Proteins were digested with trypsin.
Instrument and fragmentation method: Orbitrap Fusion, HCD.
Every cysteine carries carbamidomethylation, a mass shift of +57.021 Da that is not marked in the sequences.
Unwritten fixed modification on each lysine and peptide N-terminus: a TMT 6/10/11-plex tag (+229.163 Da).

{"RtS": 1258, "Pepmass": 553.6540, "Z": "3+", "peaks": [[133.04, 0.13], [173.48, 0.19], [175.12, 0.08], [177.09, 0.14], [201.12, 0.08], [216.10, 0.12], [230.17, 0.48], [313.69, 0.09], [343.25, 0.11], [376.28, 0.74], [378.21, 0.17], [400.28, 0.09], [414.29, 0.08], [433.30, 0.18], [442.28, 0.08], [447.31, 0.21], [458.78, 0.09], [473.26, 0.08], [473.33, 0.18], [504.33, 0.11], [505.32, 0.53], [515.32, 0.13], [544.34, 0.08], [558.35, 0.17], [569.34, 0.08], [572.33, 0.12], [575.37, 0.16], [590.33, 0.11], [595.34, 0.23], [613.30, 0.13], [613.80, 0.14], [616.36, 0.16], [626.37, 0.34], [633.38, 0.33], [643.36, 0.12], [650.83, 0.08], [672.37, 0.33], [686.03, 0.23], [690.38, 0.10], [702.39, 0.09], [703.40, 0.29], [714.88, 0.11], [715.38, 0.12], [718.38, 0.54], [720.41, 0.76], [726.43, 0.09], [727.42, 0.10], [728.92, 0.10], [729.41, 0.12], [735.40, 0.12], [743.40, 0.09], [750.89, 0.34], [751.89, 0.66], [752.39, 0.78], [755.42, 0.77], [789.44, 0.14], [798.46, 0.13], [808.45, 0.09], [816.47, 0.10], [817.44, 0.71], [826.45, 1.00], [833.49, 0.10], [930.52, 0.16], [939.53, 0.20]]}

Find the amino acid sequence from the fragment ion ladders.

The precursor has m/z 553.6540 and charge 3+, which gives a neutral mass of 1657.940 Da.

y ions, from the C-terminus, starting at water plus a proton (19.018):
y1 376.28: +357.26 = K(+229.16)
y2 505.32: +129.04 = E
y3 633.38: +128.06 = Q
y4 720.41: +87.03 = S
y5 833.49: +113.08 = L/I
Remainder from the last y ion to MH+: 825.46 = an unassigned stretch

For the b series, read from the N-terminus and start from a proton (1.007):
b1 343.25: +342.24 = L/I with the terminal +229.16
b2 400.28: +57.03 = G
b4 626.37: +226.09 = a gap (could be E + P, in either order)
b5 755.42: +129.05 = E
b6 826.45: +71.03 = A
b7 939.53: +113.08 = L/I

The steps fix LG<gap 226.09>EALSQEK, where a mass stands for residues that they leave open. Leu and Ile weigh the same, so both are written L.

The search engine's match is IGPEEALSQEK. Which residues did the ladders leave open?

- PE: calculated 226.095, observed 226.09
The whole peptide comes to 1657.929 Da, against 1657.940 measured.

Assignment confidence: 90%
Fragment matches: y1 +K at 376.28 | y2 +E at 505.32 | y3 +Q at 633.38 | y4 +S at 720.41 | y5 +L at 833.49 | b1 +I at 343.25 | b2 +G at 400.28 | b4 +PE at 626.37 | b5 +E at 755.42 | b6 +A at 826.45 | b7 +L at 939.53 | y3-NH3 at 616.36 | y4-H2O at 702.39 | y5-NH3 at 816.47 | a5 at 727.42 | tag ion at 230.17